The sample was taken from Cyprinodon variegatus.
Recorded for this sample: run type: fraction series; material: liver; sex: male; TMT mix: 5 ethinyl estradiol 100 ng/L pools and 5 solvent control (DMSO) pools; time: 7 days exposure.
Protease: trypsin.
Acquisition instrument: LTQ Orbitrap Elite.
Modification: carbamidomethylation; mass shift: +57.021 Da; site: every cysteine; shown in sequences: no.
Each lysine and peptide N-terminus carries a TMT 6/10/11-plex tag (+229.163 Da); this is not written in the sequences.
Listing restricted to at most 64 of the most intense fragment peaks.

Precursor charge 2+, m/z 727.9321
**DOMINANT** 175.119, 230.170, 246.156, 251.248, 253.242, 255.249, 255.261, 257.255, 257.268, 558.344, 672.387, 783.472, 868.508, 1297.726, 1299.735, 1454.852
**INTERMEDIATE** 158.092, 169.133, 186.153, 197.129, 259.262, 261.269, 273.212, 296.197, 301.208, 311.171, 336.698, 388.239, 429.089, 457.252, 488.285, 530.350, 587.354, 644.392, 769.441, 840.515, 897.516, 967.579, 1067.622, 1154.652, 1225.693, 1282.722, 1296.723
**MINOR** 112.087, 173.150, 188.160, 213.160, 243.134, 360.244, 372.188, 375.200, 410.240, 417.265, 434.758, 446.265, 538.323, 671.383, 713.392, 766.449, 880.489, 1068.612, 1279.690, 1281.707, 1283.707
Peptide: ASGLNPVVLEAR, 0.99
Modified residues: only the fixed ones; Calculated monoisotopic mass: 1453.8456 Da; Cleavages seen: 10 of 11; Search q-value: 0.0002; Taxon: Cyprinodon variegatus; Neutral mass: 1453.850 Da; Order taken from the database: G3-L4
Assignments:
| m/z | ion |
|---|---|
| 112.087 | imm. R-NH3 |
| 158.092 | y1-NH3 |
| 175.119 | y1 |
| 230.170 | cleaved tag |
| 246.156 | y2 |
| 273.212 | a1 |
| 296.197 | internal PVV |
| 301.208 | b1 |
| 311.171 | internal NPV |
| 360.244 | a2 |
| 372.188 | internal SGLN |
| 375.200 | y3 |
| 388.239 | b2 |
| 410.240 | internal NPVV |
| 417.265 | a3 |
| 488.285 | y4 |
| 530.350 | a4 |
| 538.323 | internal PVVLE |
| 558.344 | b4 |
| 587.354 | y5 |
| 644.392 | a5 |
| 672.387 | b5 |
| 766.449 | y7-NH3 |
| 769.441 | b6 |
| 783.472 | y7 |
| 840.515 | a7 |
| 868.508 | b7 |
| 880.489 | y8-NH3 |
| 897.516 | y8 |
| 967.579 | b8 |
| 1067.622 | y10 |
| 1154.652 | y11 |
| 1454.852 | precursor |